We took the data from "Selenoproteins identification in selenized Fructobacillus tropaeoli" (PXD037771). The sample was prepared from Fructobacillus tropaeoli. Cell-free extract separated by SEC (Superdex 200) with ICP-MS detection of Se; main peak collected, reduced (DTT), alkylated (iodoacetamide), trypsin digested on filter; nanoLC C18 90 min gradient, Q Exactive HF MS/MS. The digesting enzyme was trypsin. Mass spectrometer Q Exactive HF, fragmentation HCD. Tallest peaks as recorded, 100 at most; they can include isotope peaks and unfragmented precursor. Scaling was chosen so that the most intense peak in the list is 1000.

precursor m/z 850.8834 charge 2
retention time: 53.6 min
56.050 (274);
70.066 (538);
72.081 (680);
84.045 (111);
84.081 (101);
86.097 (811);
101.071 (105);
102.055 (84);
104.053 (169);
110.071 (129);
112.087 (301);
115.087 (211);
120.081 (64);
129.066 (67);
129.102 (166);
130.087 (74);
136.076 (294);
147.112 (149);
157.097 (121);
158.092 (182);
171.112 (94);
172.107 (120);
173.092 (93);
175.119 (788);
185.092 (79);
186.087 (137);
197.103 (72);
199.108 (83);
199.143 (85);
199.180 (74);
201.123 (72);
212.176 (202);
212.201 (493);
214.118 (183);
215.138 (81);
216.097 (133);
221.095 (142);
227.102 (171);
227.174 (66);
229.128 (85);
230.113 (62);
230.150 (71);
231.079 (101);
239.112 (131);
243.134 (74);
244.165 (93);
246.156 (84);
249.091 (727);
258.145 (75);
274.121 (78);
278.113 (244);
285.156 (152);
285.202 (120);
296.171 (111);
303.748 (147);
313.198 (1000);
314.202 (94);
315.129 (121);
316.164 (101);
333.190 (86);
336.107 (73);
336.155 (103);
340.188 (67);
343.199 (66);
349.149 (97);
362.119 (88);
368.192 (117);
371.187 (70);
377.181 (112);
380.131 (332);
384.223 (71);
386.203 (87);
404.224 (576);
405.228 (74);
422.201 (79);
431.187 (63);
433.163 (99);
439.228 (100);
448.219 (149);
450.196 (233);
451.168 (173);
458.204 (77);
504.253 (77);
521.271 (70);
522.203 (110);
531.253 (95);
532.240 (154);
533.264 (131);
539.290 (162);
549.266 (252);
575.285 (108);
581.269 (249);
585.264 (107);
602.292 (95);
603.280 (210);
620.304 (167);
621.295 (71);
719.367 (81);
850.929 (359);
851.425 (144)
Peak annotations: 175.119 = y1, 581.269 = y5, 249.091 = b2, 380.131 = b3, 451.168 = b4, 522.203 = b5, 158.092 = y1-NH3, 185.092 = b2-CH4SO, 231.079 = b2-H2O, 362.119 = b3-H2O, 458.204 = b5-CH4SO, 221.095 = a2, 274.121 = internal-MAA, 315.129 = internal-ADAG, 86.097 = imm L/I, 104.053 = imm M, 112.087 = imm R-NH3, 136.076 = imm Y
Ranked matches: {"M[+15.9949]TMAAIDAIADAGYDR": "90%"}
Elemental formula: C70H113N19O26S2
Theoretical neutral mass: 1699.7546 Da
Error: -1.4 ppm
Cleavages seen: 6 of 15
Protein: ATP-binding subunit ClpA (ClpA) (FTRO_0050940, A0A3F3H046)
Residues: 750-765
Taxon: Fructobacillus tropaeoli
Observed mass: 1699.752 Da
Stretches of unproven order: M1-T2, I6-D11, A12-D15